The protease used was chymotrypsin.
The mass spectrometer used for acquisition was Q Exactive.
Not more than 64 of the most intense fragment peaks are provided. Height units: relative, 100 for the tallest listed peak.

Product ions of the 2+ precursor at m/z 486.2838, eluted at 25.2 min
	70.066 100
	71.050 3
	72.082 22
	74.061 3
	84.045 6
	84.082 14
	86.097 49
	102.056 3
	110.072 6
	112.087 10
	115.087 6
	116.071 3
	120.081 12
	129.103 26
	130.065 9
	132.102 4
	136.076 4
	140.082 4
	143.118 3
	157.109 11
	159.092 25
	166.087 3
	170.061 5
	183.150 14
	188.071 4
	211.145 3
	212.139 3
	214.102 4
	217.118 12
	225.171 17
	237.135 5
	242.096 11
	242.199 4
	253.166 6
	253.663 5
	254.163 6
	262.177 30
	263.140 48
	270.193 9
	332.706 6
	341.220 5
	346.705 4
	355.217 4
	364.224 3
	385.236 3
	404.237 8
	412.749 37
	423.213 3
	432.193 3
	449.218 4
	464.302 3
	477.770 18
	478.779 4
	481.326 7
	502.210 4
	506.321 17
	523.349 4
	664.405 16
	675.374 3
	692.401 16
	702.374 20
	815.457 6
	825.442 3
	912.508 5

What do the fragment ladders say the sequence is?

The precursor has m/z 486.2838 and charge 2+, which gives a neutral mass of 970.553 Da.

The y ladder begins at 19.018 (water plus a proton) and is read from the C-terminus:
y1 166.087: +147.069 = F
y2 263.140: +97.053 = P
y3 449.218: +186.078 = W
y5 702.374: +253.156 = perhaps P + R (order unknown)
y6 815.457: +113.083 = L/I
The last y ion falls 156.10 short of MH+, which corresponds to R

We read the b series from the N-terminus, starting from a proton (1.007):
b2 270.193: +269.186 = perhaps L/I + R (order unknown)
b4 523.349: +253.156 = perhaps P + R (order unknown)
The gap from the last b ion to the whole peptide (MH+, less water) is 430.20, which corresponds to a gap, not read here

Putting the steps together: RL[253.156]WPF. This is not a full sequence. L is written for L/I.

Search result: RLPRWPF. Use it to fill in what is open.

253.156 = PR (calculated 253.154)
Its calculated mass is 970.550 Da, and the precursor gives 970.553.

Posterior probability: 99%
Marked peaks:
mz,ion
70.066,imm P
86.097,imm L/I
112.087,imm R-NH3
120.081,imm F
159.092,imm W
166.087,y1
183.150,internal-LP-CO
211.145,internal-LP
242.199,a2
253.166,b2-NH3
253.663,b4-NH3 2+
254.163,internal-PR
262.177,b4 2+
263.140,y2
270.193,b2
346.705,b5-NH3 2+
355.217,b5 2+
449.218,y3
477.770,precursor-NH3 2+
506.321,b4-NH3
523.349,b4
692.401,b5-NH3
702.374,y5
815.457,y6